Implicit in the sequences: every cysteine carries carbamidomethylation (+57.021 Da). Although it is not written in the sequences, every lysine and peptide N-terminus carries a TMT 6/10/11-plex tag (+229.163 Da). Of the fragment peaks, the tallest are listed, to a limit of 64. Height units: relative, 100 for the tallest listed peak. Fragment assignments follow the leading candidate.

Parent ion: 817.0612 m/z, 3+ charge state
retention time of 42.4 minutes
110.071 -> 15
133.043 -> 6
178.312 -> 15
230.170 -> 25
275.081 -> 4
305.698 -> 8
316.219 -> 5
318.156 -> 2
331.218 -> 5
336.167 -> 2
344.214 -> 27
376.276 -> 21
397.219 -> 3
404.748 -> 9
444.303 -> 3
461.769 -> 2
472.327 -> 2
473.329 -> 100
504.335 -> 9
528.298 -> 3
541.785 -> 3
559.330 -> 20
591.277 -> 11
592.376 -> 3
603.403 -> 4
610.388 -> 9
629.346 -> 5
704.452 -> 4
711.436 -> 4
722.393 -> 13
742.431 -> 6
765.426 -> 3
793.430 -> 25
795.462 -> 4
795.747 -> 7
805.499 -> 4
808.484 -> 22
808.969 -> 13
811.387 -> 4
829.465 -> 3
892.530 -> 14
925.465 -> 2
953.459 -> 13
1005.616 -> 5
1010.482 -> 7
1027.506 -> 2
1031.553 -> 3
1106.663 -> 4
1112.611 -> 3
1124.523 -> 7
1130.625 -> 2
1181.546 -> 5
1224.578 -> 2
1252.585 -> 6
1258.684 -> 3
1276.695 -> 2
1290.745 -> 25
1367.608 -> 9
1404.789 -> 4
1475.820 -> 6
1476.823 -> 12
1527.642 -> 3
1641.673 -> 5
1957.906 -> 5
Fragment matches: {"y1 +K": 376.276, "y2 +P": 473.329, "y3 +H": 610.388, "y3++": 305.698, "y4 +T": 711.436, "y5 +P": 808.484, "y5++": 404.748, "y6++ +N": 461.769, "y7++ +C": 541.785, "b1 +T": 331.218, "b2 +L": 444.303, "b3 +D": 559.330, "b4 +Y": 722.393, "b5 +A": 793.430, "b6 +C": 953.459, "b7 +G": 1010.482, "b8 +N": 1124.523, "b9 +G": 1181.546, "b10 +A": 1252.585, "b11 +D": 1367.608, "b12 +C": 1527.642, "b13 +N": 1641.673, "y3-H2O": 592.376, "a6": 925.465, "precursor-NH3+++": 811.387, "int(CN)": 275.081, "int(PTH-H2O)": 318.156, "int(PTH)": 336.167, "imm. H": 110.071, "imm. C(cam)": 133.043, "whole tag": 230.170}
Proposed peptide: TLDYACGNGADCNPTHPK (very high)
Mods: only the fixed ones
Chemical formula: C97[13C]8H163N27[15N]2O34S2
Matched intensity: 62%
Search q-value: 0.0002
Precursor neutral mass: 2448.162 Da
Order not shown by the fragments: none
Probably co-isolated: NPSTISTTVQK, charge 2, m/z 817.48; its peaks: y2 504.335, b3 528.298, y3 603.403, b4 629.346, y4 704.452, b5 742.431, y5 805.499, b6 829.465, y6 892.530, y7 1005.616, b8 1031.553, y8 1106.663, b9 1130.625, b10 1258.684, y10 1290.745

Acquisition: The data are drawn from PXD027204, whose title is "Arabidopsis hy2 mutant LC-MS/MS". The biological material was derived from Arabidopsis thaliana. Experimental condition: strain: Col-4; material: seedlings; genotype: wild type; medium: half-strength Murashige and Skoog, 1% sucrose, agar; fraction: 5. The peptides result from digestion with trypsin. Recorded with HCD fragmentation (instrument: Orbitrap Fusion Lumos).